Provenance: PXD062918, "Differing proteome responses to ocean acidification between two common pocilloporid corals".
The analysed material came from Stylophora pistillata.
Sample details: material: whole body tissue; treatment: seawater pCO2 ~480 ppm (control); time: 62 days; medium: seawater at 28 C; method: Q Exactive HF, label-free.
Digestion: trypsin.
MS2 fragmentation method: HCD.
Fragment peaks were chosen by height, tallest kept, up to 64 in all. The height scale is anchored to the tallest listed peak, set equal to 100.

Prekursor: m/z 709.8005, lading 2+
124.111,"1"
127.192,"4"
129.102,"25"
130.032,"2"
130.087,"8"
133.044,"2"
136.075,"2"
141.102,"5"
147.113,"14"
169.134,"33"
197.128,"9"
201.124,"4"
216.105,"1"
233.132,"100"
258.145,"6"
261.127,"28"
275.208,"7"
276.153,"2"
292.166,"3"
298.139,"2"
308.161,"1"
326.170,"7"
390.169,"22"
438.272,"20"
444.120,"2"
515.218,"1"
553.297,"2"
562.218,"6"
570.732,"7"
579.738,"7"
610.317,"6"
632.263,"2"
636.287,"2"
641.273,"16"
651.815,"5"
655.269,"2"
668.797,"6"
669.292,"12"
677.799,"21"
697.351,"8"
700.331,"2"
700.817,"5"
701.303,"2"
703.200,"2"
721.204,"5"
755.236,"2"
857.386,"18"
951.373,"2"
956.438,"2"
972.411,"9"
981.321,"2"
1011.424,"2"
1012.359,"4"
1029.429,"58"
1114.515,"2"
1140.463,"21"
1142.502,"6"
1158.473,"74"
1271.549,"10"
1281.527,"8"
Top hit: M[+15.9949]IEGDC[+57.0215]SGDYKK [0.99]
PTMs: oxidation on M1 and carbamidomethylation on C6
Mass error: +0.8 ppm
Cleavages seen: 11 of 11
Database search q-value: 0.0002
Order not shown by the fragments: none
Fragment assignments: 233.132 [a2] | 1158.473 [y10] | 1029.429 [y9] | 261.127 [b2] | 129.102 [y1-18] | 390.169 [b3] | 677.799 [p-64(2+)] | 1140.463 [y10-18] | 438.272 [y3] | 857.386 [y7] | 147.113 [y1] | 1271.549 [y11] | 197.128 [b2-64] | 972.411 [y8] | 130.087 [y1-17] | 697.351 [y6] | 570.732 [y10-18(2+)] | 326.170 [b3-64] | 579.738 [y10(2+)] | 275.208 [y2] | 610.317 [y5] | 562.218 [b5] | 292.166 [internal YK] | 136.075 [imm Y] | 1011.424 [y9-18] | 981.321 [b9] | 636.287 [y11(2+)] | 133.044 [imm C(cam)] | 553.297 [y4] | 515.218 [y9(2+)]